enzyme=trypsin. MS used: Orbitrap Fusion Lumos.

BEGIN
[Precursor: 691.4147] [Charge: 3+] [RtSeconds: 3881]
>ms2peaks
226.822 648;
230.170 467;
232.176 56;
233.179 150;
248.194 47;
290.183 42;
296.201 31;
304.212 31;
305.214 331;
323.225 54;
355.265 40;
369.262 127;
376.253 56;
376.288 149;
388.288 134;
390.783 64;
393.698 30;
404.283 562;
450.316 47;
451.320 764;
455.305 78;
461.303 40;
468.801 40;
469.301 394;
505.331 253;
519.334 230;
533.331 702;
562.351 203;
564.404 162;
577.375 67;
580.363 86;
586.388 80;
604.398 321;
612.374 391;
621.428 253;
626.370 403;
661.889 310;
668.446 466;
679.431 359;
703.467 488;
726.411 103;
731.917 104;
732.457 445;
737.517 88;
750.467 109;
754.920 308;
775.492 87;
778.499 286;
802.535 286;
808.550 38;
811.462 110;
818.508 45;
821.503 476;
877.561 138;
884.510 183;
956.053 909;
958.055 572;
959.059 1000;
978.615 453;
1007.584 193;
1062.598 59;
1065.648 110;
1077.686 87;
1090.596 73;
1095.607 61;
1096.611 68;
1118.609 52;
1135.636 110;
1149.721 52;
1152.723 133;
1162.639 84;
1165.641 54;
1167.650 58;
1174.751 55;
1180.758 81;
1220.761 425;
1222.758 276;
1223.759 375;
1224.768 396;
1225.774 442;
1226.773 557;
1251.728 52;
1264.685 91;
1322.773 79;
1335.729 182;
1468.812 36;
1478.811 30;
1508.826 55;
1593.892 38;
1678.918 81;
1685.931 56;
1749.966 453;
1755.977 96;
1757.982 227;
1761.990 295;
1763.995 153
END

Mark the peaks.
305.214: intact tag
369.262: b(1)++
451.320: y(1)
469.301: b(3)++
533.331: b(4)++
564.404: y(2)
604.398: y(3)-NH3
621.428: y(3)
626.370: b(5)++
661.889: b(6)++
726.411: b(7)++
732.457: y(4)-H2O
737.517: b(1)
750.467: y(4)
754.920: b(8)++
808.550: b(2)
811.462: b(9)++
821.503: y(5)
1007.584: y(6)
1065.648: b(4)
1118.609: y(7)-NH3
1135.636: y(7)
1251.728: b(5)
1264.685: y(8)
1322.773: b(6)
1335.729: y(9)
1508.826: b(8)

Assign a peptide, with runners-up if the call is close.
(+304.21)-K(+304.21)AEQWAT(+27.99)GLK(+304.21) - 90%

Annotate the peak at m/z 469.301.
m/z 469.301 is labelled b(3)++, which refers to the first 3 residues (KAE), charge 2+.

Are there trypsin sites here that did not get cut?
Cleavage did not occur after K1; the total is 1.